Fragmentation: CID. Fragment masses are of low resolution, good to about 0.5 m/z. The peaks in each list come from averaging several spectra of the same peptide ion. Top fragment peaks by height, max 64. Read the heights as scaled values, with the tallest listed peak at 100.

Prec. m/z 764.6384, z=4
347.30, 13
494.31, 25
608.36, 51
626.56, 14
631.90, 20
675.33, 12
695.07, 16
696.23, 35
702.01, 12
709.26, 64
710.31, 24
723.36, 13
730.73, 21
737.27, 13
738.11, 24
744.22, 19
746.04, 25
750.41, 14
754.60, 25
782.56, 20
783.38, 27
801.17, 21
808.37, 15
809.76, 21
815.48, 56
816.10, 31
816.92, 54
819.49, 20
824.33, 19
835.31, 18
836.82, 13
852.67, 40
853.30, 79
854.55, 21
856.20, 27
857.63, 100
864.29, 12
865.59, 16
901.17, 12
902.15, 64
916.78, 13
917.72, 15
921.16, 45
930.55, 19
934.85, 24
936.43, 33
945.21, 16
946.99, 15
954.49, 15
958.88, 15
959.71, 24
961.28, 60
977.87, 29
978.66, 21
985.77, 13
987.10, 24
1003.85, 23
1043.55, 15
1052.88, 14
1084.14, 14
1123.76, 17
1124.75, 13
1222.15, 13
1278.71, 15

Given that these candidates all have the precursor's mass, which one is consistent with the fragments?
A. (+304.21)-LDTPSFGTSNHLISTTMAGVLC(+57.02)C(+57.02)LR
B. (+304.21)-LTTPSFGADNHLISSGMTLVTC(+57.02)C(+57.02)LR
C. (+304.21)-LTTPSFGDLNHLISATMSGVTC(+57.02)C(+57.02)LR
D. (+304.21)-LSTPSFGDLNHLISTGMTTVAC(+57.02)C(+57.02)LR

Candidate C, (+304.21)-LTTPSFGDLNHLISATMSGVTC(+57.02)C(+57.02)LR.

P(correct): 0.99
Assignments: 857.63 [b13++], 853.30 [y15++], 709.26 [y5], 608.36 [y4], 936.43 [b15++], 710.31 [y5 13C], 987.10 [b16++], 801.17 [b12++], 1123.76 [b8], 865.59 [y7], 808.37 [y6], 1052.88 [b17++ or y19++], 901.17 [b14++]